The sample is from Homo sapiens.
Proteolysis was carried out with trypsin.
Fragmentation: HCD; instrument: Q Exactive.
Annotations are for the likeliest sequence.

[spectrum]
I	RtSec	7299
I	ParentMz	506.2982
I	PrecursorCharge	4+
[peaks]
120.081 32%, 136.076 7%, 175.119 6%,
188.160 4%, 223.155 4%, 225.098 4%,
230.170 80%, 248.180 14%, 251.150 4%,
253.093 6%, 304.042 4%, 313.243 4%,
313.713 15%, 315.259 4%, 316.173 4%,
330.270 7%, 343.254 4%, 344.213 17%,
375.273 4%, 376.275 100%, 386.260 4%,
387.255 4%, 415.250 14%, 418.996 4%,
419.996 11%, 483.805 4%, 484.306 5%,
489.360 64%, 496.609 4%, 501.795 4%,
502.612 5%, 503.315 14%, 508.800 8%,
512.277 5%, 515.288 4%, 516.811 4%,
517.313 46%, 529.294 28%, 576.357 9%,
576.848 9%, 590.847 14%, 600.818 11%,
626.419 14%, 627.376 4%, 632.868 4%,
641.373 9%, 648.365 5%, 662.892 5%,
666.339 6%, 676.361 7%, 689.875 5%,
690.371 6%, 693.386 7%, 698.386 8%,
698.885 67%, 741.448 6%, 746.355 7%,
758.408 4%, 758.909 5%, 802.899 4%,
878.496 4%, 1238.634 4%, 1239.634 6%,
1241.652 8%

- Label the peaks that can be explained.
  y1 = 376.28 | whole tag = 230.17 | b8(2+) = 698.89 | y2 = 489.36 | b5(2+) = 517.31 | immonium F = 120.08 | b3 = 529.29 | b1 = 344.21 | y3(2+) = 313.71 | y3 = 626.42 | b2 = 415.25 | b6(2+) = 590.85 | b7(2+) = 641.37 | b5-17(2+) = 508.80 | b4 = 676.36 | y4 = 741.45 | b8-17(2+) = 690.37 | DH internal = 253.09 | b8-18(2+) = 689.88 | b9-18(2+) M+1 = 758.91 | a4 = 648.37 | precursor-18(4+) = 501.80 | DH-28 internal = 225.10 | HL internal = 251.15 | HL-28 internal = 223.16 | a2 = 387.26 | b9-18(2+) = 758.41

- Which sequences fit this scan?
  (+229.16)-NANFK(+229.16)FTDHLK(+229.16)
Reliability: 99%

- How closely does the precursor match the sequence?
  The mass error is -1.5 ppm, as the calculated m/z is 506.2989.